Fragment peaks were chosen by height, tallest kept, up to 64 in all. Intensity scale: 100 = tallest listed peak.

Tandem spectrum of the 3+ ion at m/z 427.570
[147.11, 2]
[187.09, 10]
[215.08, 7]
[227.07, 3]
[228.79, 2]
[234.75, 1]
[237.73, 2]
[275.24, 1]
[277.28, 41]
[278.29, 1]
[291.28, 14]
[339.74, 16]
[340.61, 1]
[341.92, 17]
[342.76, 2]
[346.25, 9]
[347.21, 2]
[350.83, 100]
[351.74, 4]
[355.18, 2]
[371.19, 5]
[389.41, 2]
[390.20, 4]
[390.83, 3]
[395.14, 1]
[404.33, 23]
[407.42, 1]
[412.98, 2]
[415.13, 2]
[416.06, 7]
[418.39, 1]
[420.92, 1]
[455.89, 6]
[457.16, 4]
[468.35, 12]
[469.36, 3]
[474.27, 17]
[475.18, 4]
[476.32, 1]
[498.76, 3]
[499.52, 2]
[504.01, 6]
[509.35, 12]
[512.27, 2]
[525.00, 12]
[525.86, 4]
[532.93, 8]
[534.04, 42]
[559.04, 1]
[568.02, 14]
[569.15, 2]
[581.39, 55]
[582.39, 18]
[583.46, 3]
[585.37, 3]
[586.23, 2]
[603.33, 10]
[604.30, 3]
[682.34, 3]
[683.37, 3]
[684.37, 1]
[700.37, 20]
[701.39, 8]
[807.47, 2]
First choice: DVRPLPEQAQK
Conf.: 99%
PTMs: none
Molecular formula: C55H93N17O18
Calculated mass: 1279.6884 Da
Cleavages seen: 8 of 10
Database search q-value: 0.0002
Protein's organism: Chlamydomonas reinhardtii
Observed mass: 1279.688 Da
Annotation:
mz,ion
147.11,y1
346.25,y3
474.27,y4
237.73,y4^2
603.33,y5
700.37,y6
350.83,y6^2
455.89,y8^2
534.04,y9^2
215.08,b2
371.19,b3
581.39,b5
291.28,b5^2
339.74,b6^2
807.47,b7
404.33,b7^2
504.01,b9^2
568.02,b10^2
682.34,y6-18
683.37,y6-17
341.92,y6-18^2
525.00,y9-18^2
187.09,a2
468.35,b4 or b8^2
475.18,y4 13C
582.39,b5 13C
604.30,y5 13C
684.37,y6-17 13C
701.39,y6 13C

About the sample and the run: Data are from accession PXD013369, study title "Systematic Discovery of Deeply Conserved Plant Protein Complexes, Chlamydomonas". Sample organism: Chlamydomonas reinhardtii. Sample conditions: run type: fraction series; strain: UTEX 2337 (cell wall-less); material: whole cells; extract: nuclear extract (CelLytic PN kit); method: size exclusion fractionation (BioSep-SEC-s4000), Orbitrap Fusion; fraction: 27. Protease: trypsin. MS2 resolution: low (0.5 m/z tolerance).